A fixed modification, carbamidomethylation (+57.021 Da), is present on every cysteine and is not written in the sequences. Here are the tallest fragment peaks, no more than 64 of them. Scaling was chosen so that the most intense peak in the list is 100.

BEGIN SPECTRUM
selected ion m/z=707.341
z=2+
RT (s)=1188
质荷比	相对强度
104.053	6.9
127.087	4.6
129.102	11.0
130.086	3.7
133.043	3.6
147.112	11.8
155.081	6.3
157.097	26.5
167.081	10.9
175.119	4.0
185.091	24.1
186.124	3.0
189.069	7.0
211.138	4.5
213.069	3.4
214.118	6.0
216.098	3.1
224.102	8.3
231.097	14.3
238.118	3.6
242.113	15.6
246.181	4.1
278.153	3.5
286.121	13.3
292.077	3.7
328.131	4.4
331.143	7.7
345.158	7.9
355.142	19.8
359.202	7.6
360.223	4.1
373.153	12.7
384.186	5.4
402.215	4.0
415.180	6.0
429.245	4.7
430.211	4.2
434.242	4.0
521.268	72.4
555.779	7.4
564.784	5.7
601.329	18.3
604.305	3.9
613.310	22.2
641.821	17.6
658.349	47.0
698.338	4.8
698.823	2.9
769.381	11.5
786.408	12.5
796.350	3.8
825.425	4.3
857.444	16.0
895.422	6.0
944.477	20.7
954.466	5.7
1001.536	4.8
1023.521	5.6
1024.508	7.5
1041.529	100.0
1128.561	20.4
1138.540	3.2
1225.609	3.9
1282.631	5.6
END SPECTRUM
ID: MGPSPSAQGPGSNVK
Posterior probability: 99%
Competing matches: -
Elemental formula: C58H96N18O21S | Calculated mass: 1412.6718 Da | Share of listed intensity explained: 85% | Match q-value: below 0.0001 | Observed mass: 1412.667 Da
Annotated peaks: y11 = 1041.53, y11 2+ = 521.27, y7 = 658.35, int(PS-CO) = 157.10, int(PS) = 185.09, y13 2+ = 613.31, y10 = 944.48, y12 = 1128.56, b4-H2O = 355.14, y6 = 601.33, y14 2+ = 641.82, y9 = 857.44, int(GPS) = 242.11, b3 = 286.12, b4 = 373.15, y8 = 786.41, y1 = 147.11, y8-NH3 = 769.38, y1-H2O = 129.10, int(PS-H2O) = 167.08, int(GPS-H2O) = 224.10, a4 = 345.16, y11-NH3 = 1024.51, y12-H2O 2+ = 555.78, b2 = 189.07, imm. M = 104.05, int(GP) = 155.08, int(NV) = 214.12, y12 2+ = 564.78, y11-H2O = 1023.52, y14 = 1282.63, int(PSAQ) = 384.19, precursor-H2O 2+ = 698.34, y4-H2O = 429.25, int(GP-CO) = 127.09, y2 = 246.18, y3 = 360.22, y13 = 1225.61, y13-H2O 2+ = 604.31, y1-NH3 = 130.09, int(NV-CO) = 186.12, precursor-NH3 2+ = 698.82

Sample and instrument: The sample analysed here came from Actinia fragacea. Recorded for this sample: material: nematocysts; extract: SDT buffer protein extract, trypsin digest. Protein cleavage by trypsin. What were the spectra measured on? Q Exactive HF.